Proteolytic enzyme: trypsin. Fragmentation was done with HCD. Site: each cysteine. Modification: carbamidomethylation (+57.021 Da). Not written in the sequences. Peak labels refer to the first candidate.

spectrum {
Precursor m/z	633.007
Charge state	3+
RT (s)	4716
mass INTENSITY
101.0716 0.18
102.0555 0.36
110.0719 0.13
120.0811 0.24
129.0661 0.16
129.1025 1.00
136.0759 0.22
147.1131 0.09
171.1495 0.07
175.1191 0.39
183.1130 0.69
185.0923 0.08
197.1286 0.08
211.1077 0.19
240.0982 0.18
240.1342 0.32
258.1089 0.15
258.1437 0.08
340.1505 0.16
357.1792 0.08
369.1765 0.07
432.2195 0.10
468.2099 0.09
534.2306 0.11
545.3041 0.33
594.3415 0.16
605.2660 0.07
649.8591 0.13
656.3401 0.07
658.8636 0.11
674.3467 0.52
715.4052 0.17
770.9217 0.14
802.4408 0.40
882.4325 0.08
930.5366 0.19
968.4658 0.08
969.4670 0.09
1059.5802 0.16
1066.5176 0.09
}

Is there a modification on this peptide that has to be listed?
Yes, the peptide bears cyclisation to pyroglutamate on the N-terminus.

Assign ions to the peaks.
y1 +R = 175.1191, y3 +QE = 432.2195, y4 +L = 545.3041, y5 +E = 674.3467, y6 +K = 802.4408, y7 +K = 930.5366, y8 +E = 1059.5802, y9++ +K = 594.3415, y10++ +E = 658.8636, y11++ +L = 715.4052, b2 +[Gln->pyro-Glu]-QV = 211.1077, b3 +E = 340.1505, b4 +Q = 468.2099, y5-H2O = 656.3401, y10-H2O++ = 649.8591, y12-NH3++ = 770.9217, a2 = 183.1130, int EQ-H2O = 240.0982, int EK-H2O = 240.1342, int EQ = 258.1089, int EK = 258.1437, int VEQ = 357.1792, immonium Q = 101.0716, immonium E = 102.0555

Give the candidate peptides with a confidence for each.
[Gln->pyro-Glu]-QVEQLEKEKKELQER (confidence 0.99)

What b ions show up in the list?
b2, b3 and b4.